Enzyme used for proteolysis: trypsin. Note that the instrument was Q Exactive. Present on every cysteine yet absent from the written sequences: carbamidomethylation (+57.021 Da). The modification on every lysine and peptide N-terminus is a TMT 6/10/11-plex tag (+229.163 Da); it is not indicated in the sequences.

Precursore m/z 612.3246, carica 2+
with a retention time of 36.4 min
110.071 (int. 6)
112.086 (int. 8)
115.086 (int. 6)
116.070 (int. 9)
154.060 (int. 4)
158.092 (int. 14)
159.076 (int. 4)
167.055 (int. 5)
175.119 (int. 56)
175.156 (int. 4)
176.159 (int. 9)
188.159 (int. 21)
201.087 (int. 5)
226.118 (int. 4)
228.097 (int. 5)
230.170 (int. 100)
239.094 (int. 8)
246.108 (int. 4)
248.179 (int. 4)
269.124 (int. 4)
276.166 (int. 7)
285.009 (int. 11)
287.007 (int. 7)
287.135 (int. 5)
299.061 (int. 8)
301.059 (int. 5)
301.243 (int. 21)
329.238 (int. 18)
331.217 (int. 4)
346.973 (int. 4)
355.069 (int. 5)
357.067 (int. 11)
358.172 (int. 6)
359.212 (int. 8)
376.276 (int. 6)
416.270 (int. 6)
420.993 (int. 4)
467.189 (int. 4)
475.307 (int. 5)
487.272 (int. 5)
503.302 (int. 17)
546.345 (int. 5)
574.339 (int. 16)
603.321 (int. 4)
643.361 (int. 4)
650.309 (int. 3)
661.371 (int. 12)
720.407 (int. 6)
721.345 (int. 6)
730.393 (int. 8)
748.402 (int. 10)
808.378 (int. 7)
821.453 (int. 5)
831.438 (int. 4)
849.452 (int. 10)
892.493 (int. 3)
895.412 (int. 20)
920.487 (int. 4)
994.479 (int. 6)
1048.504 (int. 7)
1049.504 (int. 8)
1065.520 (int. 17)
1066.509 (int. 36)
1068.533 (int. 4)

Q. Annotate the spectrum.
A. 175.119: y1 +R, 650.309: y6, 721.345: y7 +A, 808.378: y8 +S, 895.412: y9 +S, 329.238: b1 +V, 416.270: b2 +S, 503.302: b3 +S, 574.339: b4 +A, 661.371: b5 +S, 748.402: b6 +S, 849.452: b7 +T, 920.487: b8 +A, 158.092: y1-NH3, 287.135: y2-NH3, 358.172: y3-NH3, 643.361: b5-H2O, 730.393: b6-H2O, 831.438: b7-H2O, 301.243: a1, 475.307: a3, 546.345: a4, 720.407: a6, 821.453: a7, 892.493: a8, 603.321: p-H2O^2+, 228.097: internal SSA-H2O, 246.108: internal SSA, 112.086: imm(R-NH3), 230.170: whole tag

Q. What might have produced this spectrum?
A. {"VSSASSTAER": "high, 99%"}

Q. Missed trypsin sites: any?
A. Zero missed sites.

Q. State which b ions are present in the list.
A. b1, b2, b3, b4, b5, b6, b7 and b8.

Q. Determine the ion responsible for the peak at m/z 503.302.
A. m/z 503.302 is assigned as b3, that is, the first 3 residues (VSS), charge 1+.